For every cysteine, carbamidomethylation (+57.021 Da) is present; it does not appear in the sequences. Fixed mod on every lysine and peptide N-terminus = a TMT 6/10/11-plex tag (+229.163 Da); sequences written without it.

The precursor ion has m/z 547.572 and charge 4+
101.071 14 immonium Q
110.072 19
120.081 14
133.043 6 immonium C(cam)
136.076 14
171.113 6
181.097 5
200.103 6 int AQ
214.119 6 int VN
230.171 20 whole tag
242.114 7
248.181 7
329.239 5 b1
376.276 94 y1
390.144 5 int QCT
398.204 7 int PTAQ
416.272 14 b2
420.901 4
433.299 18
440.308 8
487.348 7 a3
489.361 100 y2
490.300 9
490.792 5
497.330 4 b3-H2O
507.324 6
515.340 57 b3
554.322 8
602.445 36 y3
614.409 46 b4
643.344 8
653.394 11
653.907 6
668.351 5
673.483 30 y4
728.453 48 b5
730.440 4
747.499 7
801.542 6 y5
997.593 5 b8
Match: VSVVNPTAQCTQALLK [99%]
Modifications: only the fixed ones; Molecular formula: C90[13C]8H169N23[15N]2O28S; Calculated monoisotopic mass: 2186.2499 Da; Share of listed intensity explained: 75%; Bond coverage: 11 of 15; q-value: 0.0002; Source protein: Glypican 4 (Gpc4, Q642B0); Protein positions: 235-250; Protein's organism: Rattus norvegicus; Order not fixed by the main ion series: P6-A8, Q9-T11

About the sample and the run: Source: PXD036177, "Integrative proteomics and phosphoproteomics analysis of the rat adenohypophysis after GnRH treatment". This one is from Rattus norvegicus. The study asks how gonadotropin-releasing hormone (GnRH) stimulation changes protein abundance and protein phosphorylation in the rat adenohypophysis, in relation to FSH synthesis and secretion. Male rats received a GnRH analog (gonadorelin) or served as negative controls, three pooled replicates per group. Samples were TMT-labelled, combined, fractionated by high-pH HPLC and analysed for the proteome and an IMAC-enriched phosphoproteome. Conditions of this sample: material: adenohypophysis; multiplexed conditions: negative control and GnRH (gonadorelin) treated. Proteolysis: trypsin. Precursors were fragmented using HCD; instrument: Q Exactive HF.